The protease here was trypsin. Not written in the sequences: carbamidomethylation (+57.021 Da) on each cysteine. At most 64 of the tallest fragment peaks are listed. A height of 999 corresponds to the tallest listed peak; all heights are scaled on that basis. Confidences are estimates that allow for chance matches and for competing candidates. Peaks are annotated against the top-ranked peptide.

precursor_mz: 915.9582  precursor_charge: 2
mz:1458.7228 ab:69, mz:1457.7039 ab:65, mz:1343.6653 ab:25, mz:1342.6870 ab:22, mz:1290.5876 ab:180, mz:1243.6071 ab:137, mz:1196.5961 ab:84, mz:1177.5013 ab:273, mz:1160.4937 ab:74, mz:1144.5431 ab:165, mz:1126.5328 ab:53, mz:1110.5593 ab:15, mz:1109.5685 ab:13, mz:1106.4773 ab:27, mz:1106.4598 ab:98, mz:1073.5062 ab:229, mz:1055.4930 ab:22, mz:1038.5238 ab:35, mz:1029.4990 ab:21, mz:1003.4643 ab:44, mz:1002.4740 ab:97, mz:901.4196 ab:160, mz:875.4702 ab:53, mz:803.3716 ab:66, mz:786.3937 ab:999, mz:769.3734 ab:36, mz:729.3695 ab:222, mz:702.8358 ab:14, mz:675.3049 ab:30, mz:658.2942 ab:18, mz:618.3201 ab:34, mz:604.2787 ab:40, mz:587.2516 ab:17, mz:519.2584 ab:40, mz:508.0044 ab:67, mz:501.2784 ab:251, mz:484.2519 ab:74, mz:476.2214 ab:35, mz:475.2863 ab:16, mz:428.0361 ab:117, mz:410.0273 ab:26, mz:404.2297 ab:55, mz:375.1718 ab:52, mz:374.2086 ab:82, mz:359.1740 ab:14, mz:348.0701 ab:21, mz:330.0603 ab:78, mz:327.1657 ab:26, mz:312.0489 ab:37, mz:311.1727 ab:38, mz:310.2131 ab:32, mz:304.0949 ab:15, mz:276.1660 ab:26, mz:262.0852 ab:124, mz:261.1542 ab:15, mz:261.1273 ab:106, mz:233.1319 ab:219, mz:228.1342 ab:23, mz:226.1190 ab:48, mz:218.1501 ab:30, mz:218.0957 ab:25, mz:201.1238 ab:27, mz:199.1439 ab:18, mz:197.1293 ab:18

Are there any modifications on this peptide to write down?
Yes, modified as follows: oxidation on M1.

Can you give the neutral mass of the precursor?
The expression (m/z − 1.00728) × 2 evaluates to 1829.902 Da.

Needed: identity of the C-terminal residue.
Lysine, K.

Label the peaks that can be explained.
- b2-CH4SO+, 197.1293
- y2-NH3+, 201.1238
- y2+, 218.1501
- IGG internal, 228.1342
- a2+, 233.1319
- b2+, 261.1273
- b3-CH4SO+, 310.2131
- b3+, 374.2086
- y3+, 404.2297
- y4+, 519.2584
- y5+, 618.3201
- y14++, 729.3695
- y8+, 875.4702
- y9+, 1038.5238
- y10+, 1109.5685
- y11+, 1196.5961
- y12+, 1343.6653
- y14+, 1457.7039

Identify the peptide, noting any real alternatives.
M(ox)IIGGFSAYSGIVDWAK
Confidence: 99%
Next best: nothing close

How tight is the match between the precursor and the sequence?
-0.2 ppm, based on a calculated m/z of 915.9584.

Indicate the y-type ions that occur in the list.
y2, y3, y4, y5, y8, y9, y10, y11, y12 and y14.

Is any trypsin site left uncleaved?
No missed cleavages.